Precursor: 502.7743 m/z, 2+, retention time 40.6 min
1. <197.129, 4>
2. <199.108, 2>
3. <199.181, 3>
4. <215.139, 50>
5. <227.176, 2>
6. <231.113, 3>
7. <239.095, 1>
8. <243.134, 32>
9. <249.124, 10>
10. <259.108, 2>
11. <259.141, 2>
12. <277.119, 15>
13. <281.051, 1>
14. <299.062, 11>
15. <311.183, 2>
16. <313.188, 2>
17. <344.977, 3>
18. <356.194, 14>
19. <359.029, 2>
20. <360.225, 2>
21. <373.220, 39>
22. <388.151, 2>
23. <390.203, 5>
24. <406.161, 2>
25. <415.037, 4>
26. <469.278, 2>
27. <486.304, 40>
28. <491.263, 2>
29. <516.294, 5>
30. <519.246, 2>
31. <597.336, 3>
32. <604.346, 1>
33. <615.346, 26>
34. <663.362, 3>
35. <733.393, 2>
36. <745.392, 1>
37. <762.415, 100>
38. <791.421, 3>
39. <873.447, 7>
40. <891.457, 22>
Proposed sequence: LEFEIPTR (near certain, 99%)
Chemical formula: C46H73N11O14; Calculated monoisotopic mass: 1003.5338 Da; From protein: Large ribosomal subunit assembly factor BipA (typA, Q8KCJ5); Organism: Chlorobaculum tepidum
Explained peaks: {"373.22": "y3 +PTR", "486.30": "y4 +I", "615.35": "y5 +E", "762.42": "y6 +F", "891.46": "y7 +E", "243.13": "b2 +LE", "390.20": "b3 +F", "519.25": "b4 +E", "259.14": "y2-NH3", "356.19": "y3-NH3", "469.28": "y4-NH3", "597.34": "y5-H2O", "745.39": "y6-NH3", "873.45": "y7-H2O", "215.14": "a2", "199.11": "PT internal", "249.12": "EF-CO internal", "259.11": "EF-H2O internal", "277.12": "EF internal", "388.15": "EFE-H2O internal", "406.16": "EFE internal"}

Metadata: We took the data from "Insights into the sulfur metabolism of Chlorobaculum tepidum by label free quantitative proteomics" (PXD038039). Biological source: Chlorobaculum tepidum TLS. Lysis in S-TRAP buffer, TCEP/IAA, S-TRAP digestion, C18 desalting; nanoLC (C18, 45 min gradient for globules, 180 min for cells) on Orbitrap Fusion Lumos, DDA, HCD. Sample details: material: extracellular sulfur globules; time: 40 hours post incubation. Proteins were subjected to digestion with trypsin. Ion dissociation was performed by HCD.